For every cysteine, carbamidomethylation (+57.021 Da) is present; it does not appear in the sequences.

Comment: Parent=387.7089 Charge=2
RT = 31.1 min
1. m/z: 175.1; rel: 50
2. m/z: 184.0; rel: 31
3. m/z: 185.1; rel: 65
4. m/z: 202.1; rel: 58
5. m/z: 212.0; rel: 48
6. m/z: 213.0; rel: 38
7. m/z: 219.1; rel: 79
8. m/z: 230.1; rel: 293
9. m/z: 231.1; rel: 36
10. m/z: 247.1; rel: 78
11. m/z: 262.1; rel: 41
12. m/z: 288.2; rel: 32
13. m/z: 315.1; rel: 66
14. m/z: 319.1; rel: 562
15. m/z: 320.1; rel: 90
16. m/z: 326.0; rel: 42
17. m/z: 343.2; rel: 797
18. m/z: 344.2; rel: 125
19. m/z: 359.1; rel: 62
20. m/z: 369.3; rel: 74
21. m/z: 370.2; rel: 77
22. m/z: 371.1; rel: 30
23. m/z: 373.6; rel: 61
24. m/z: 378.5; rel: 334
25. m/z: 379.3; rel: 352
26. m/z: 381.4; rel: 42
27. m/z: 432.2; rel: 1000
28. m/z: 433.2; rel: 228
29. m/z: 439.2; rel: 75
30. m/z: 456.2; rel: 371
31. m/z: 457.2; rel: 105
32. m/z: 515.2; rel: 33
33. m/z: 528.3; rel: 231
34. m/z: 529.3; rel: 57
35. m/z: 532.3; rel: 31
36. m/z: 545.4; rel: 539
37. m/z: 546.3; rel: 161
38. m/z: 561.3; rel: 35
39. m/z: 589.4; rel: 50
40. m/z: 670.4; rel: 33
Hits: {"NDILGSR": "secure, 99%"}
Molecular formula: C31H55N11O12; Precursor error: +0.1 ppm; Intensity explained: 78%; Cleavages seen: 5 of 6; Termini: one end was not made by the enzyme; Order not shown by the fragments: N1-D2
Peak assignments:
175.1,y1
202.1,a2
212.0,b2-H2O
230.1,b2
262.1,y2
315.1,a3
319.1,y3
326.0,b3-NH3
343.2,b3
378.5,precursor-H2O^2
432.2,y4
433.2,y4 M+1
439.2,b4-NH3
456.2,b4
457.2,b4 M+1
528.3,y5-NH3
529.3,y5-NH3 M+1
545.4,y5
546.3,y5 M+1

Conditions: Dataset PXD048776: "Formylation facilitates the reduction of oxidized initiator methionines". The sample is from Escherichia coli. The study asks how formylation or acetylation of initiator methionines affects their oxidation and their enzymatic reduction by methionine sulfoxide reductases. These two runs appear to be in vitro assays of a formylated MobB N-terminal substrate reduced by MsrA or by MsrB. Sample details: method: C18 nanoLC, Orbitrap Fusion Lumos, positive mode, DDA CID. Proteolytic enzyme: trypsin. Fragmentation | CID. Fragment masses are of low resolution, good to about 0.5 m/z.